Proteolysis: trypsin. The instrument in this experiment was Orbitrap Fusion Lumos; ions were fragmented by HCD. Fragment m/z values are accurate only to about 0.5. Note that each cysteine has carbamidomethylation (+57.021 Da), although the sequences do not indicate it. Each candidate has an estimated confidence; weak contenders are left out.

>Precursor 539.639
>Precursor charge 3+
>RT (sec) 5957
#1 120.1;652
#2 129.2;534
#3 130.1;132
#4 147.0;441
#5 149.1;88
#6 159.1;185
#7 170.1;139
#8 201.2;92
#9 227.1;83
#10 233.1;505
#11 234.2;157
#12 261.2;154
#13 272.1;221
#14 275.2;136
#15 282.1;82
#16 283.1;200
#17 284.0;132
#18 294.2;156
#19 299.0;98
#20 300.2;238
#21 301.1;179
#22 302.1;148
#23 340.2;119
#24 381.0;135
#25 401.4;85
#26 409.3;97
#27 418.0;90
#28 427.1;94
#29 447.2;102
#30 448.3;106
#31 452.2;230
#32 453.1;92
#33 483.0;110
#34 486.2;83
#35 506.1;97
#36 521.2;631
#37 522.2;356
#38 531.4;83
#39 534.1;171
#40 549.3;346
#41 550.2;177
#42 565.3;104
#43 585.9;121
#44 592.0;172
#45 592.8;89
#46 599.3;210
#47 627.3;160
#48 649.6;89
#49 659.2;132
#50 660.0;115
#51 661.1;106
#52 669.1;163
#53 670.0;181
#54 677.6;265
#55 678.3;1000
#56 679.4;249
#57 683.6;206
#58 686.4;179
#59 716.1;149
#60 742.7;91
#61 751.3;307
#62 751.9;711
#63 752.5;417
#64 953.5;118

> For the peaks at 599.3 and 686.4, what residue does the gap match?
The separation is 87.1, consistent with serine (S) at residue mass 87.0.

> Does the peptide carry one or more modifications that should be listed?
Nope.

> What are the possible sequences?
1. WIFKQDLSPELLK [99%]

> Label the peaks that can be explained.
y1 +K	147.0
y5	599.3
y6 +S	686.4
y10²⁺	585.9
y11²⁺ +F	659.2
y12²⁺ +I	716.1
b2 +WI	300.2
b3 +F	447.2
y1-H2O	129.2
b2-H2O	282.1
b9-H2O²⁺	549.3
a2	272.1
imm(F)	120.1
imm(W)	159.1

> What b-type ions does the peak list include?
b2 and b3.

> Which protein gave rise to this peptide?
Rab3 GTPase-activating protein non-catalytic subunit (Rab3gap2, Q8BMG7), residues 943 to 955.